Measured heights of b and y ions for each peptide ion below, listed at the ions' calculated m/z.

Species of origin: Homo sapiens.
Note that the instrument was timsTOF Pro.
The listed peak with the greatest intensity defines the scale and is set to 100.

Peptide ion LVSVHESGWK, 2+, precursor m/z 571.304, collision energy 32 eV
300.192  75% b3+ | 477.246  92% y4+ | 606.288  38% y5+ | 743.347  33% y6+ | 842.416  97% y7+ | 929.448  100% y8+ | 1028.516  33% y9+

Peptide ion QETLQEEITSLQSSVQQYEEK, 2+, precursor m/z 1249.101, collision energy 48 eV
405.198  31% y3+ | 568.261  100% y4+ | 858.384  38% b7+ | 1010.479  43% y8+ | 1072.516  53% b9+ | 1097.511  36% y9+ | 1225.570  36% y10+ | 1272.632  15% b11+
1425.686  17% y12+

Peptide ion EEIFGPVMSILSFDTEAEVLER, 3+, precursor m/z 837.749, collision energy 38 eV
604.793  63% y10++ | 645.357  100% y5+ | 716.394  79% y6+ | 946.484  58% y8+ | 1061.511  50% y9+ | 1103.544  33% b10+ | 1295.611  47% y11+

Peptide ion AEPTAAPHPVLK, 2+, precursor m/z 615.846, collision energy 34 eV
260.197  83% y2+ | 456.318  59% y4+ | 470.225  53% b5+ | 593.377  93% y5+ | 690.430  62% y6+ | 761.467  57% y7+ | 832.504  100% y8+ | 933.552  72% y9+
1030.604  56% y10+

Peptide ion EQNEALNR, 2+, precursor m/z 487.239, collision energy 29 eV
289.162  100% y2+ | 402.246  96% y3+ | 473.283  90% y4+ | 602.326  61% y5+ | 716.369  55% y6+

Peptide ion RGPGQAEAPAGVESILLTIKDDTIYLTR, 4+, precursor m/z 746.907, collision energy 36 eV
248.635  6% b5++ | 276.167  3% y2+ | 284.154  5% b6++ | 311.183  6% b3+ | 348.675  8% b7++ | 368.204  5% b4+ | 384.193  12% b8++ | 389.251  4% y3+
432.720  5% b9++ | 441.240  4% y7++ | 468.238  6% b10++ | 496.263  22% b5+ | 496.749  6% b11++ | 546.283  5% b12++ | 552.314  11% y4+ | 562.801  3% y9++
567.300  38% b6+ | 610.805  8% b13++ | 619.343  6% y10++ | 654.321  3% b14++ | 665.398  5% y5+ | 669.867  7% y11++ | 696.342  53% b7+ | 726.409  22% y12++
766.446  18% y6+ | 767.379  100% b8+ | 767.405  9% b16++ | 782.951  12% y13++ | 839.493  7% y14++ | 864.432  3% b9+ | 874.471  3% b18++ | 881.473  4% y7+
883.009  14% y15++ | 935.469  10% b10+ | 947.530  27% y16++ | 992.491  13% b11+ | 996.500  21% y8+ | 997.064  5% y17++ | 1025.575  17% y18++ | 1052.573  2% b21++
1061.094  12% y19++ | 1091.559  7% b12+ | 1109.620  24% y20++ | 1110.087  9% b22++ | 1124.595  14% y9+ | 1145.139  6% y21++ | 1160.611  2% b23++ | 1209.660  6% y22++
1217.153  3% b24++ | 1220.602  2% b13+ | 1237.679  9% y10+ | 1245.178  3% y23++ | 1307.634  3% b14+ | 1338.726  8% y11+ | 1420.718  1% b15+ | 1451.810  2% y12+
1564.895  4% y13+

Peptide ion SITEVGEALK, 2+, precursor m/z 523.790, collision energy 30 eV
331.234  90% y3+ | 517.298  44% y5+ | 616.366  62% y6+ | 745.409  64% y7+ | 846.457  100% y8+

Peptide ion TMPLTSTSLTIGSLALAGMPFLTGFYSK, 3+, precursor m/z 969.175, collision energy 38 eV
443.232  58% b4+ | 530.279  89% y9++ | 544.277  49% y4+ | 595.799  91% y10++ | 601.298  59% y5+ | 631.312  58% b6+ | 702.346  24% y6+ | 716.371  7% y13++
732.360  61% b7+ | 751.889  93% y14++ | 819.392  48% b8+ | 880.458  78% y17++ | 962.498  38% y8+ | 1033.523  41% b10+ | 1059.551  100% y9+ | 1190.591  48% y10+
1247.613  47% y11+ | 1318.650  38% y12+ | 1431.734  36% y13+ | 1474.782  49% b15+

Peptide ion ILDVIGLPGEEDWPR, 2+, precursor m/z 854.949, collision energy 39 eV
342.202  90% b3+ | 441.271  59% b4+ | 458.251  46% y3+ | 554.355  26% b5+ | 573.278  48% y4+ | 611.376  44% b6+ | 702.321  35% y5+ | 724.460  36% b7+
985.437  100% y8+ | 1098.521  15% y9+ | 1136.620  43% b11+ | 1155.543  45% y10+ | 1268.627  22% y11+ | 1482.722  12% y13+

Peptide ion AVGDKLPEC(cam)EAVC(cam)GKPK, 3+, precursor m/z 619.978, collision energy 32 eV
244.166  18% y2+ | 295.160  19% y5++ | 343.161  21% b4+ | 372.261  18% y3+ | 429.282  18% y4+ | 471.256  15% b5+ | 485.737  33% b9++ | 524.749  33% y9++
550.258  46% b10++ | 584.340  53% b6+ | 589.313  49% y5+ | 637.797  23% y11++ | 681.393  20% b7+ | 688.381  56% y6+ | 694.339  14% y12++ | 715.326  50% b13++
758.387  42% y13++ | 759.418  100% y7+ | 810.436  24% b8+ | 815.900  20% y14++ | 844.411  35% y15++ | 888.461  26% y8+ | 893.945  21% y16++ | 970.466  17% b9+
1048.491  16% y9+ | 1099.509  16% b10+ | 1170.546  5% b11+ | 1177.534  2% y10+ | 1269.614  16% b12+ | 1274.587  26% y11+ | 1387.671  18% y12+

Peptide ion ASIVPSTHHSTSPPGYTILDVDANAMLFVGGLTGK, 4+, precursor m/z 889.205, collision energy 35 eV
532.309  62% y6+ | 631.377  70% y7+ | 728.863  72% b15++ | 778.446  73% y8+ | 891.530  61% y9+ | 974.002  59% b19++ | 1017.511  73% b10+ | 1022.570  11% y10+
1093.607  18% y11+ | 1118.559  100% b11+ | 1568.774  52% b31++

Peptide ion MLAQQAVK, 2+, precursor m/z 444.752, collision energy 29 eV
317.218  41% y3+ | 445.277  49% y4+ | 572.286  25% b5+ | 573.336  50% y5+ | 644.373  100% y6+ | 757.457  63% y7+